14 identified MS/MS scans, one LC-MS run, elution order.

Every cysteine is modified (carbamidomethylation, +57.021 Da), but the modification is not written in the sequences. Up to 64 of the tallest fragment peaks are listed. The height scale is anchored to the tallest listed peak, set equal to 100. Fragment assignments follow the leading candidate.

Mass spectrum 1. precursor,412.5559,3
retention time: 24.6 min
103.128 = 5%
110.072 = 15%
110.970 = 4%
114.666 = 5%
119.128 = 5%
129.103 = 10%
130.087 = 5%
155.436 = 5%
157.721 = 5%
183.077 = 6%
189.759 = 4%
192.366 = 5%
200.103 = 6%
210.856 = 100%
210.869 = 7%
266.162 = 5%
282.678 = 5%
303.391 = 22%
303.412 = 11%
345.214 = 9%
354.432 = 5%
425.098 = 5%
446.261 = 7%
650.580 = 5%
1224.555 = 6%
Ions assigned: y3+ +PTK = 345.214 | y4+ +T = 446.261 | b2+ +AQ = 200.103 | y1-H2O+ = 129.103 | y1-NH3+ = 130.087 | b2-NH3+ = 183.077 | Imm-H = 110.072
Suggested sequence: AQHSTHKTPTK
Confidence: highly likely
Explained intensity: 22%
Source protein: Glutamate dehydrogenase, mitochondrial (Gdh, P54385)
Taxon: Drosophila melanogaster
Observed mass: 1234.646 Da

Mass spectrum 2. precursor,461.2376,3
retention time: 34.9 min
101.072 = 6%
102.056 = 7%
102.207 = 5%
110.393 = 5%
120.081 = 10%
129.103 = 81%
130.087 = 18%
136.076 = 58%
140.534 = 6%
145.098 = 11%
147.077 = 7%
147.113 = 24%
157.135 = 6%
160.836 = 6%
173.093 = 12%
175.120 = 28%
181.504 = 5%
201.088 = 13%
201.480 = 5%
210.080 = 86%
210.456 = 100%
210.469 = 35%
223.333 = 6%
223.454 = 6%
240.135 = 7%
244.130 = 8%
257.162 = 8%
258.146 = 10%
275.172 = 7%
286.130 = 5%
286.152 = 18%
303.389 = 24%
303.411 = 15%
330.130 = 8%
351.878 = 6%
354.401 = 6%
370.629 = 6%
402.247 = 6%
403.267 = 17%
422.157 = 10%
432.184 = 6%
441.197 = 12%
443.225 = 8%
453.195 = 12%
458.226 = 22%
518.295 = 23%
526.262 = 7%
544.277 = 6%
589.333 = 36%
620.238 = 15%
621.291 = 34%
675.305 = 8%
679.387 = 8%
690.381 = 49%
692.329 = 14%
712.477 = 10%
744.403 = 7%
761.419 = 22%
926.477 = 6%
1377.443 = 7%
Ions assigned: y1+ +K = 147.113 | y2+ +Q = 275.172 | y3+ +K = 403.267 | y4+ +D = 518.295 | y5+ +A = 589.333 | y6+ +T = 690.381 | y7+ +A = 761.419 | b4+ = 458.226 | b5+ +Y = 621.291 | b6+ +A = 692.329 | y1-H2O+ = 129.103 | y1-NH3+ = 130.087 | y2-H2O+ = 257.162 | y2-NH3+ = 258.146 | b4-NH3+ = 441.197 | b6-NH3+ = 675.305 | int(ATA) = 244.130 | int(AEE) = 330.130 | int(EEY) = 422.157 | int(ADKQ) = 443.225 | Imm-Q = 101.072 | Imm-E = 102.056 | Imm-Y = 136.076
Suggested sequence: KAEEYATADKQK
Confidence: almost certain
Explained intensity: 48%
Source protein: Heat shock 70 kDa protein cognate 5 (Hsc70-5, P29845)
Taxon: Drosophila melanogaster
Observed mass: 1380.691 Da

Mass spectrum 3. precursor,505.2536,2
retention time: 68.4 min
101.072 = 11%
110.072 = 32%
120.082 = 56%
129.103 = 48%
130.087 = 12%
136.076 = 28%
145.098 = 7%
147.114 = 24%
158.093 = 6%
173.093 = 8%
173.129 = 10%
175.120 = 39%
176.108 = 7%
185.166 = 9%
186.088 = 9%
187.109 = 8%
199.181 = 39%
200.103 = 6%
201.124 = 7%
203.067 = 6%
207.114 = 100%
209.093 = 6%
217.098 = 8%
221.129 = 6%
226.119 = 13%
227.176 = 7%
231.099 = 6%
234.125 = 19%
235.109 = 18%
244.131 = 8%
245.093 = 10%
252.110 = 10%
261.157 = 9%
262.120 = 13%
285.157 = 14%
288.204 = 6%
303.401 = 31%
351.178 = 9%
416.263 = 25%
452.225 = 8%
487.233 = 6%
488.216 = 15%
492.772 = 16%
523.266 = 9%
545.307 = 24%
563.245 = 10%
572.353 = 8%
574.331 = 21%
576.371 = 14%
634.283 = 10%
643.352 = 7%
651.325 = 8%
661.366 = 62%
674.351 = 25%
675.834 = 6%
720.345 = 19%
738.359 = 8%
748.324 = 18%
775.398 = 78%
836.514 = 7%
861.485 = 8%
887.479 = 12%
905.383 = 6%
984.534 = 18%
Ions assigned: y1+ +R = 175.120 | y2+ +L = 288.204 | y3+ +Q = 416.263 | y4+ +E = 545.307 | y5+ +E = 674.351 | y6+ +T = 775.398 | b2+ +SF = 235.109 | y1-NH3+ = 158.093 | b2-H2O+ = 217.098 | a2+ = 207.114 | Imm-Q = 101.072 | Imm-F = 120.082
Suggested sequence: SFTEEQLR
Confidence: almost certain
Explained intensity: 35%
Source protein: GH21596p (Dmel\CG5023, Q9I7J0)
Taxon: Drosophila melanogaster
Observed mass: 1008.493 Da
Likely interfering peptide: HNVTAQSISGTGALR, 3+, precursor 504.60. Ions: b2+ = 252.110 | b3+ = 351.178 | b4+ = 452.225 | b5+ = 523.266 | y6+ = 574.331 | b6+ = 651.325 | y7+ = 661.366 | b7+ = 738.359 | y9+ = 861.485

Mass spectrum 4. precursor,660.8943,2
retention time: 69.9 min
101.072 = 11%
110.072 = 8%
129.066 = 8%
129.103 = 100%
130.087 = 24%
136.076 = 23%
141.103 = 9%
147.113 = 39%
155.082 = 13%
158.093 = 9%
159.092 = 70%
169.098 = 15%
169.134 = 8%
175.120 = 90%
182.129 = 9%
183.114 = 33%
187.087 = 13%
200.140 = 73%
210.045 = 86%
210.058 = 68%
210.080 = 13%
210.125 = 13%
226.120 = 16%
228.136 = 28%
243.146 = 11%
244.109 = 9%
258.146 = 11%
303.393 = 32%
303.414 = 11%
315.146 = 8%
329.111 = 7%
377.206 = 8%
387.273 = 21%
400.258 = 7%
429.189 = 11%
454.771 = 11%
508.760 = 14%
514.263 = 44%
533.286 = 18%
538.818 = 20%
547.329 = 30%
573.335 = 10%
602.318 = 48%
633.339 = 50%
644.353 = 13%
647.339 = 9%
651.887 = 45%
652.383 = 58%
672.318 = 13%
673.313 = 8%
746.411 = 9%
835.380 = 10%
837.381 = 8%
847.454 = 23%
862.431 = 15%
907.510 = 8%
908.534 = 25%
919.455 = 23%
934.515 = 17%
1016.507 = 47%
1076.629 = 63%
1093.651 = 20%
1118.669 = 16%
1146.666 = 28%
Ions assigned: y1+ +R = 175.120 | y3+ +IV = 387.273 | y5+ +GE = 573.335 | y10+ = 1093.651 | y10++ = 547.329 | b2+ +QV = 228.136 | b9+ = 934.515 | b11+ +IV = 1146.666 | y1-NH3+ = 158.093 | y8-NH3+ = 908.534 | y8-NH3++ = 454.771 | y10-NH3+ = 1076.629 | y10-NH3++ = 538.818 | b2-H2O+ = 210.125 | a1+ = 101.072 | a2+ = 200.140 | a11+ = 1118.669 | parent-H2O++ = 651.887 | parent-NH3++ = 652.383
Suggested sequence: QVPAPVRGEIVR
Confidence: highly likely
Explained intensity: 36%
Source protein: aldehyde dehydrogenase (NAD(+)) (Aldh7A1, Q8SXQ1)
Taxon: Drosophila melanogaster
Observed mass: 1319.774 Da

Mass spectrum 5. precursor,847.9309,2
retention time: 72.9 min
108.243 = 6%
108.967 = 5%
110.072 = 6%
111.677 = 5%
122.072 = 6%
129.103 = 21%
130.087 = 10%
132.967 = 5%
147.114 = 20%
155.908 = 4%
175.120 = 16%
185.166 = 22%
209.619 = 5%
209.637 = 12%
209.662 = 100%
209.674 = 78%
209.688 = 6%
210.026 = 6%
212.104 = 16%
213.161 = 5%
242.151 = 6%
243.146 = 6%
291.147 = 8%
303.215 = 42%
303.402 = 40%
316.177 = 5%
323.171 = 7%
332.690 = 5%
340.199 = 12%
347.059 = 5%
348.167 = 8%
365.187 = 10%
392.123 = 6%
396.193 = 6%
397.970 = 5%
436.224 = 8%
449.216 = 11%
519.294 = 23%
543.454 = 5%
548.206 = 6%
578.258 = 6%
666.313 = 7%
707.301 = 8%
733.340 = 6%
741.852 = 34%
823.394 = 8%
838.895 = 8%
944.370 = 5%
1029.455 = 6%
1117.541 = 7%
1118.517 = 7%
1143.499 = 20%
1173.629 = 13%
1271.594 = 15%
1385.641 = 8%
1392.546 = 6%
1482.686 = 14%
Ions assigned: y1+ +K = 147.114 | y3+ +SM = 365.187 | y4+ +A = 436.224 | y6+ +TE = 666.313 | y9+ +SEF = 1029.455 | y10+ +N = 1143.499 | y11+ +K = 1271.594 | y12+ +N = 1385.641 | y13+ +P = 1482.686 | y13++ = 741.852 | b2+ +VL = 213.161 | y1-H2O+ = 129.103 | y1-NH3+ = 130.087 | y13-NH3++ = 733.340 | a2+ = 185.166 | int(PNK) = 340.199
Suggested sequence: VLPNKNSEFTEASMK
Confidence: almost certain
Explained intensity: 29%
Source protein: Probable cytochrome P450 12a4, mitochondrial (Cyp12a4, Q9VE00)
Taxon: Drosophila melanogaster
Observed mass: 1693.847 Da

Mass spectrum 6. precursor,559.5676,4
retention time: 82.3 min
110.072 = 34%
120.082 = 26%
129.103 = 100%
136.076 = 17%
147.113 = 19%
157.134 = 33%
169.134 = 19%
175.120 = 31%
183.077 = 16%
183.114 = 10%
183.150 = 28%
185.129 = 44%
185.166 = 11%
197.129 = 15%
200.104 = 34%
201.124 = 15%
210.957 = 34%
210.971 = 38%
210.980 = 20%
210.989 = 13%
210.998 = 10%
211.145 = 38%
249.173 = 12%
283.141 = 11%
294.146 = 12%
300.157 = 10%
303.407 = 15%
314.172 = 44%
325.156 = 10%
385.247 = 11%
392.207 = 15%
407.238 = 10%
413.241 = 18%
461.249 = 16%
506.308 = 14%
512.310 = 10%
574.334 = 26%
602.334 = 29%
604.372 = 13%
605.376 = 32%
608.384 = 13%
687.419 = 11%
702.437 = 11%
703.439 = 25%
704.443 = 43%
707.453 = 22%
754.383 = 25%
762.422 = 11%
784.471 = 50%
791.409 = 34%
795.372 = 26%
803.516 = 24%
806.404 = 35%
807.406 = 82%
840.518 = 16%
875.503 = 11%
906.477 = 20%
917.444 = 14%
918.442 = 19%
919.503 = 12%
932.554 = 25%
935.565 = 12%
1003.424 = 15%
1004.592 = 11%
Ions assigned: y1+ +R = 175.120 | y4+ +TGQ = 461.249 | y5+ +L = 574.334 | y6+ +L = 687.419 | y7+ +P = 784.471 | y11++ = 602.334 | b7+ = 791.409 | b8+ +K = 919.503 | Imm-H = 110.072
Suggested sequence: [Gln->pyro-Glu]-QPRPVTEKLPANHPLLTGQR
Confidence: highly likely
Explained intensity: 16%
Source protein: V-type proton ATPase catalytic subunit A isoform 2 (Vha68-2, Q27331)
Taxon: Drosophila melanogaster
Observed mass: 2234.241 Da

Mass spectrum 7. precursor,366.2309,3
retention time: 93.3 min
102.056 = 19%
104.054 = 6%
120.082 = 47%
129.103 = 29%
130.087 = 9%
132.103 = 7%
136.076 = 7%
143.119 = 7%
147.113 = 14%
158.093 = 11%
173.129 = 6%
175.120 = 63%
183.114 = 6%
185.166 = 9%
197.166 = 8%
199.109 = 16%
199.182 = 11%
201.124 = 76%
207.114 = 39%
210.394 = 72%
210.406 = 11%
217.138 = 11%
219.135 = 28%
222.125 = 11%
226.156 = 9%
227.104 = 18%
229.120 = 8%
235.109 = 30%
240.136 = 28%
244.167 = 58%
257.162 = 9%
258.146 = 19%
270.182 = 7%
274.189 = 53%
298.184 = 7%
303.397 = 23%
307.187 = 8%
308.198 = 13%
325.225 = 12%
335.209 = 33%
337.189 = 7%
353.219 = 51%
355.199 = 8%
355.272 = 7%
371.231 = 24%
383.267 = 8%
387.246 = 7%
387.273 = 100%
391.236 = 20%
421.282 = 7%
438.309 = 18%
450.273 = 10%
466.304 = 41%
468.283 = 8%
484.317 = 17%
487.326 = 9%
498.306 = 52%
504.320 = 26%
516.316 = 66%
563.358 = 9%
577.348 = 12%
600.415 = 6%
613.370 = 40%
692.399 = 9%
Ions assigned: y1+ +R = 175.120 | y2+ +V = 274.189 | y3+ +L = 387.273 | y4+ +E = 516.316 | y5+ +P = 613.370 | y5++ = 307.187 | b2+ +EK = 258.146 | b3+ +L = 371.231 | b4+ +L = 484.317 | y1-NH3+ = 158.093 | y2-NH3+ = 257.162 | y4-H2O+ = 498.306 | y5-H2O++ = 298.184 | b2-H2O+ = 240.136 | b3-H2O+ = 353.219 | b4-H2O+ = 466.304 | b5-H2O+ = 563.358 | b6-H2O+ = 692.399 | a1+ = 102.056 | int(PE-CO) = 199.109 | int(PE) = 227.104 | int(KLL) = 355.272
Suggested sequence: EKLLPELVR
Confidence: almost certain
Explained intensity: 47%
Source protein: GH17623p (CG3364, Q7K332)
Taxon: Drosophila melanogaster
Observed mass: 1095.671 Da

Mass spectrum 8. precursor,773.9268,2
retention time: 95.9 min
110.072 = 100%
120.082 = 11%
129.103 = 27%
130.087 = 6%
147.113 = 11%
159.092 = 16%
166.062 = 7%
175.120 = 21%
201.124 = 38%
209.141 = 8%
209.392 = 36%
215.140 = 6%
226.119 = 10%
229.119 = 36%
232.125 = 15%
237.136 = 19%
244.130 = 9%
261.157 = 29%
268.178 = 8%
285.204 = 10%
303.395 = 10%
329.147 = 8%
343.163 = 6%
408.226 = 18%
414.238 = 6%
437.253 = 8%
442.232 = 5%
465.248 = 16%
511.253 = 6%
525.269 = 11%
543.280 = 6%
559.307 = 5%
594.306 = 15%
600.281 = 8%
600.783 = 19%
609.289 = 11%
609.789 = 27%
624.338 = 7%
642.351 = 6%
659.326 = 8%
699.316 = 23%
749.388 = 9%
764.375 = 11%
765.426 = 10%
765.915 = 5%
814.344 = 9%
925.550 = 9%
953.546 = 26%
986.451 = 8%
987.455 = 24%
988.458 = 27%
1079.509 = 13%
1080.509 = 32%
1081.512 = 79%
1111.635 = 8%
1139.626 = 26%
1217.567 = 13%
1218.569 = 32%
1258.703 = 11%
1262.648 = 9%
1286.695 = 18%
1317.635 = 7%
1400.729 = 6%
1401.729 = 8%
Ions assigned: y1+ +K = 147.113 | y2+ +N = 261.157 | y3+ +F = 408.226 | y4+ +W = 594.306 | y10+ = 1262.648 | b2+ +KR = 285.204 | b8+ = 953.546 | b9+ +W = 1139.626 | b10+ +F = 1286.695 | b11+ +N = 1400.729 | y1-H2O+ = 129.103 | y1-NH3+ = 130.087 | y2-NH3+ = 244.130 | y11-NH3+ = 1401.729 | b2-NH3+ = 268.178 | a8+ = 925.550 | a9+ = 1111.635 | a10+ = 1258.703 | Imm-F = 120.082 | Imm-W = 159.092
Suggested sequence: KRPELETVWFNK
Confidence: highly likely
Explained intensity: 27%
Source protein: Sideroflexin-1-3 (Sfxn1-3, Q9VN13)
Taxon: Drosophila melanogaster
Observed mass: 1545.839 Da

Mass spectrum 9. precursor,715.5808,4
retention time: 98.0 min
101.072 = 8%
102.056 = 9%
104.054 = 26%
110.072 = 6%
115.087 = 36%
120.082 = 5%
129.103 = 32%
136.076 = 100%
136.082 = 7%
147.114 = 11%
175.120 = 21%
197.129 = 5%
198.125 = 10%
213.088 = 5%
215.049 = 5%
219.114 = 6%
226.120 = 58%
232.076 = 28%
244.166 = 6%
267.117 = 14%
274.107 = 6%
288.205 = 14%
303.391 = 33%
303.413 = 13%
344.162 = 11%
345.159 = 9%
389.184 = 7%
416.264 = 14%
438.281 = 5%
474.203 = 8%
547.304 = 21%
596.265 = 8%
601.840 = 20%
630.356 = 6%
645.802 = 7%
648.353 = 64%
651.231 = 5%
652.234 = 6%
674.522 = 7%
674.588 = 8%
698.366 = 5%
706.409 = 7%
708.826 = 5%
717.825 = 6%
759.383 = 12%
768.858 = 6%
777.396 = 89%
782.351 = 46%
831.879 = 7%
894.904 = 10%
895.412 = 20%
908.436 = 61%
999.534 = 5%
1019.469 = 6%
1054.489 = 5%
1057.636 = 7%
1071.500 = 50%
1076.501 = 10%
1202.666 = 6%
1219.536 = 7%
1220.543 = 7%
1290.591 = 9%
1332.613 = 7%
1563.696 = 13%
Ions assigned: y1+ +R = 175.120 | y2+ +L = 288.205 | y3+ +Q = 416.264 | y4+ +M = 547.304 | y5+ +T = 648.353 | y6+ +E = 777.396 | y7+ +M = 908.436 | y8+ +Y = 1071.500 | b2+ +AC = 232.076 | b3+ +I = 345.159 | b4+ +E = 474.203 | b10+ = 1076.501 | b11++ +D = 596.265 | b12+ +V = 1290.591 | b12++ = 645.802 | b14++ +SG = 717.825 | b15+ +E = 1563.696 | b15++ = 782.351 | b17++ +PQ = 894.904 | y6-H2O+ = 759.383 | b14-H2O++ = 708.826 | int(PQ-CO) = 198.125 | int(PQ) = 226.120 | int(SGE) = 274.107 | int(PQY) = 389.184 | Imm-Q = 101.072 | Imm-E = 102.056 | Imm-M = 104.054 | Imm-H = 110.072 | Imm-Y = 136.076 | b17++ isotope = 895.412
Suggested sequence: ACIEAGTHHVDVSGEPQYMETMQLR
Confidence: almost certain
Explained intensity: 70%
Source protein: RH49330p (Sccpdh2, Q9VG81)
Taxon: Drosophila melanogaster
Observed mass: 2858.294 Da

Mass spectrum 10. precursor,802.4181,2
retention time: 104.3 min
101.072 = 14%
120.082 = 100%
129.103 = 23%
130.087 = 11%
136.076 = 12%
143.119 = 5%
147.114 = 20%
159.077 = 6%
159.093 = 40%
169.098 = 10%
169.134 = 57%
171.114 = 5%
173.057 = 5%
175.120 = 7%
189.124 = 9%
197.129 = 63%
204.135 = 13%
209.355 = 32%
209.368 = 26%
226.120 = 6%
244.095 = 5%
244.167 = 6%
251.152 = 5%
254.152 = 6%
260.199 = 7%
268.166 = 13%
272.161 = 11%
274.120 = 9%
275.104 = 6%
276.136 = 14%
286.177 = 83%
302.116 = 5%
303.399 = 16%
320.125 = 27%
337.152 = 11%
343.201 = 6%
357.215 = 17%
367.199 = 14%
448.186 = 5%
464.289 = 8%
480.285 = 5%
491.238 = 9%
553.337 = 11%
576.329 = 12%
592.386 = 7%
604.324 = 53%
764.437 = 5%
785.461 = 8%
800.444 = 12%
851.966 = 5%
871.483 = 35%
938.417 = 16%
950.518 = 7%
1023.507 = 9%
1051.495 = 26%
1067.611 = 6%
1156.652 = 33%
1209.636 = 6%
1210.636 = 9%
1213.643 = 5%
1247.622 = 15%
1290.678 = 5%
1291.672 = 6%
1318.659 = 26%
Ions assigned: y2+ +VA = 189.124 | y3+ +P = 286.177 | y4+ +A = 357.215 | y6+ +PV = 553.337 | b9+ = 938.417 | b10+ +L = 1051.495 | b12+ +PV = 1247.622 | b13+ +A = 1318.659 | y2-H2O+ = 171.114 | y3-H2O+ = 268.166 | b3-NH3+ = 302.116 | a10+ = 1023.507 | int(PVAPV) = 464.289 | Imm-Q = 101.072 | Imm-F = 120.082
Suggested sequence: NGFQPEGAHLPVAPVA
Confidence: highly likely
Explained intensity: 34%
Source protein: FI01403p (Lcp65Ag3, Q9I7Q6)
Taxon: Drosophila melanogaster
Observed mass: 1602.822 Da

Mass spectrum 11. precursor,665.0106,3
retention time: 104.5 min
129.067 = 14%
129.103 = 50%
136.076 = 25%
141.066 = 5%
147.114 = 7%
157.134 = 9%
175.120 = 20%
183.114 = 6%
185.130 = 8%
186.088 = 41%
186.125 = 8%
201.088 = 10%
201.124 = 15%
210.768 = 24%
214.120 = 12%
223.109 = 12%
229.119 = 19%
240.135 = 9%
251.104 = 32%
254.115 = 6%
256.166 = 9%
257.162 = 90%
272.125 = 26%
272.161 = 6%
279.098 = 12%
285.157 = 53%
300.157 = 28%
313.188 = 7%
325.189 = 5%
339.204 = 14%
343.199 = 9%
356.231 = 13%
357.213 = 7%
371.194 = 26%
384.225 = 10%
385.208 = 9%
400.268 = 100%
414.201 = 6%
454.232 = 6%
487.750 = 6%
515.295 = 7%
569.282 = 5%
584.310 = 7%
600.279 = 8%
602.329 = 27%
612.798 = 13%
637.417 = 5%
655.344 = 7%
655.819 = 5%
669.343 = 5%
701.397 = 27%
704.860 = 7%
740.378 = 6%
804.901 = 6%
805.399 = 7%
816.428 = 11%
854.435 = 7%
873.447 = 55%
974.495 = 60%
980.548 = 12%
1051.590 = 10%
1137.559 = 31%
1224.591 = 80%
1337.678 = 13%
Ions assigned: y1+ +R = 175.120 | y3+ +PK = 400.268 | y4+ +D = 515.295 | y5+ +S = 602.329 | y6+ +V = 701.397 | y7+ +D = 816.428 | y8+ +G = 873.447 | y9+ +T = 974.495 | y9++ = 487.750 | y10+ +Y = 1137.559 | y10++ = 569.282 | y11+ +S = 1224.591 | y11++ = 612.798 | y12+ +I = 1337.678 | y12++ = 669.343 | y13++ +A = 704.860 | y14++ +A = 740.378 | y15++ +E = 804.901 | y16++ +V = 854.435 | b2+ +AG = 129.067 | b3+ +G = 186.088 | b4+ +V = 285.157 | b5+ +V = 384.225 | b7+ +EA = 584.310 | b8+ +A = 655.344 | a4+ = 257.162 | a5+ = 356.231 | int(AI-CO) = 157.134 | int(IS-H2O) = 183.114 | int(AI) = 185.130 | int(EA) = 201.088 | int(IS) = 201.124 | int(GGV) = 214.120 | int(SY-CO) = 223.109 | int(VE) = 229.119 | int(SY) = 251.104 | int(EAA-H2O) = 254.115 | int(GVV) = 256.166 | int(EAA) = 272.125 | int(AIS) = 272.161 | int(VEA) = 300.157 | int(GGVV) = 313.188 | int(AAIS) = 343.199 | int(VEAA) = 371.194 | int(GVVE) = 385.208 | Imm-Y = 136.076 | y15++ isotope = 805.399
Suggested sequence: AGGVVEAAISYTGDVSDPKR with an M+1 precursor
Confidence: highly likely
Explained intensity: 84%
Observed mass: 1992.010 Da (M+1 peak)

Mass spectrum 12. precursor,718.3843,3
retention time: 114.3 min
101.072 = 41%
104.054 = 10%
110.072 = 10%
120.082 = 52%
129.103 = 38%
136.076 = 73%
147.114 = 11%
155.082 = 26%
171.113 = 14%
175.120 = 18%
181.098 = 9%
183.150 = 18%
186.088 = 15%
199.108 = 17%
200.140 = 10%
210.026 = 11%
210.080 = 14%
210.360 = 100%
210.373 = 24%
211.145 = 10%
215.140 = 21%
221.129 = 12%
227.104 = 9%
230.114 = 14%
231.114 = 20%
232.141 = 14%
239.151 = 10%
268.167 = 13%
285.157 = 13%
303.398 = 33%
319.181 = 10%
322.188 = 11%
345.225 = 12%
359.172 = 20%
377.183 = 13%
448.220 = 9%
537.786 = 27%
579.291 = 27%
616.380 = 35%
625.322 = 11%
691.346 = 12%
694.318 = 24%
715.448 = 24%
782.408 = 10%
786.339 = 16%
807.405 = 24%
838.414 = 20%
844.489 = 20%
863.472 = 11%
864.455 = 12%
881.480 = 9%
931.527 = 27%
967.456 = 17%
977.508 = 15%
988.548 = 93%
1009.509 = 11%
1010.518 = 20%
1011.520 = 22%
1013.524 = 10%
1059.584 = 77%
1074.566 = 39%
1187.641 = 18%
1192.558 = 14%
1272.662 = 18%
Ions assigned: y1+ +R = 175.120 | y2+ +F = 322.188 | y5+ +AGE = 579.291 | y6+ +D = 694.318 | y7+ +L = 807.405 | y9+ +GI = 977.508 | y10+ +P = 1074.566 | y10++ = 537.786 | y12+ +PT = 1272.662 | b7+ = 782.408 | b8+ +V = 881.480 | b2-H2O+ = 239.151 | b8-H2O+ = 863.472 | b8-NH3+ = 864.455 | a1+ = 101.072 | int(PGI) = 268.167 | int(PEVAEV) = 625.322 | Imm-F = 120.082
Suggested sequence: QKPEVAEVPTPGILDAGEFR
Confidence: highly likely
Explained intensity: 26%
Observed mass: 2152.131 Da

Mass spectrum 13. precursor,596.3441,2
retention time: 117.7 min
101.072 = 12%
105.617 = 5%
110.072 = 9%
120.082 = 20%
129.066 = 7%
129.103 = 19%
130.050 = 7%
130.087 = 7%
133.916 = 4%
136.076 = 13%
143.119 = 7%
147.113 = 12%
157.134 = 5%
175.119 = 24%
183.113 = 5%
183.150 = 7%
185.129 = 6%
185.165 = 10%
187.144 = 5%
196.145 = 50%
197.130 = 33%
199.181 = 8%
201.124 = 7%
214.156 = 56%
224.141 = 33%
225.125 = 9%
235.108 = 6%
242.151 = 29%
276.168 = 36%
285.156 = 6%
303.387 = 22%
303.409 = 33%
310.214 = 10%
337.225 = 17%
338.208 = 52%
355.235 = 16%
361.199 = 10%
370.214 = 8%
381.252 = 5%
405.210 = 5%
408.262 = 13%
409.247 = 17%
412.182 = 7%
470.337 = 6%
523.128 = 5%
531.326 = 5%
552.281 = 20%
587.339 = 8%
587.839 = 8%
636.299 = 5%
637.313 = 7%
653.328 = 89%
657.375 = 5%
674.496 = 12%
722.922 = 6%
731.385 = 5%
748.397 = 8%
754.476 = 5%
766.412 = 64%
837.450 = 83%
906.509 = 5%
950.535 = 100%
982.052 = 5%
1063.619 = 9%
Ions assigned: y1+ +R = 175.119 | y2+ +T = 276.168 | y3+ +E = 405.210 | y4+ +F = 552.281 | y5+ +T = 653.328 | y6+ +L = 766.412 | y7+ +A = 837.450 | y8+ +L = 950.535 | y9+ +L = 1063.619 | b2+ +QL = 242.151 | b3+ +L = 355.235 | y5-NH3+ = 636.299 | y6-H2O+ = 748.397 | b2-H2O+ = 224.141 | b2-NH3+ = 225.125 | b3-H2O+ = 337.225 | b3-NH3+ = 338.208 | b4-H2O+ = 408.262 | b4-NH3+ = 409.247 | a1+ = 101.072 | a2+ = 214.156 | parent-H2O++ = 587.339 | int(LA-CO) = 157.134 | int(LA) = 185.129 | Imm-F = 120.082 | parent-H2O++ isotope = 587.839
Suggested sequence: QLLALTFETR
Confidence: almost certain
Explained intensity: 66%
Source protein: alanine transaminase (Alat, Q9VYD9)
Taxon: Drosophila melanogaster
Observed mass: 1190.674 Da

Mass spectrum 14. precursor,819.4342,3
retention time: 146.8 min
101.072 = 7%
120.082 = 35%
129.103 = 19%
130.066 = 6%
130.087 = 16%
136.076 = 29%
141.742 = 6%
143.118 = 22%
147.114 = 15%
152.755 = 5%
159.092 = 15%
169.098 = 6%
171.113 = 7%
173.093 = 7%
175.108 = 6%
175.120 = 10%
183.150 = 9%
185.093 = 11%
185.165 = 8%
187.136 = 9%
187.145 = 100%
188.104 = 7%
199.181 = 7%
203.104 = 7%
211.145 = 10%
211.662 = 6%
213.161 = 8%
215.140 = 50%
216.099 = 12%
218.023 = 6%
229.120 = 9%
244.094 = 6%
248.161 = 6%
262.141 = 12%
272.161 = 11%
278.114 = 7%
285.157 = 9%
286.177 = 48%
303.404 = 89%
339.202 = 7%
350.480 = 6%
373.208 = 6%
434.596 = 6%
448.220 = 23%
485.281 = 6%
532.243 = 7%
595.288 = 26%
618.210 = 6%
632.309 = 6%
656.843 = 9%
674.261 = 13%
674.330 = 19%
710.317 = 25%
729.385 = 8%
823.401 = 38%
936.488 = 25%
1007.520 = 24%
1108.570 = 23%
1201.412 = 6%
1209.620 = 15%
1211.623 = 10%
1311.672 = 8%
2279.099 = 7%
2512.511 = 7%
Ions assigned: y1+ +K = 147.114 | y2+ +D = 262.141 | y3+ +W = 448.220 | y4+ +F = 595.288 | y5+ +D = 710.317 | y6+ +L = 823.401 | y7+ +I = 936.488 | y8+ +A = 1007.520 | y9+ +T = 1108.570 | y10+ +T = 1209.620 | b2+ +TI = 215.140 | b3+ +A = 286.177 | y1-H2O+ = 129.103 | y1-NH3+ = 130.087 | y3-NH3++ = 216.099 | a2+ = 187.145 | int(AV-CO) = 143.118 | int(AV) = 171.113 | int(TA) = 173.093 | int(TT-CO) = 175.108 | int(TT-H2O) = 185.093 | int(LV-CO) = 185.165 | int(TT) = 203.104 | int(LV) = 213.161 | int(LD) = 229.120 | int(TGL) = 272.161 | int(NY) = 278.114 | int(AVN) = 285.157 | Imm-F = 120.082 | Imm-Y = 136.076 | Imm-W = 159.092
Suggested sequence: TIAVNYTGLVNTTTAILDFWDK
Confidence: almost certain
Explained intensity: 67%
Observed mass: 2455.281 Da

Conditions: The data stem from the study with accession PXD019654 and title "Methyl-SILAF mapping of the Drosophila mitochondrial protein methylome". Source species: Drosophila melanogaster. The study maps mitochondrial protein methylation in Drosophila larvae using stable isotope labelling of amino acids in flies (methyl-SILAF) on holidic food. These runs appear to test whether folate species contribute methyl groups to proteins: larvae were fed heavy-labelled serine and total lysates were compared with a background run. enzyme=trypsin. Ions fragmented via HCD.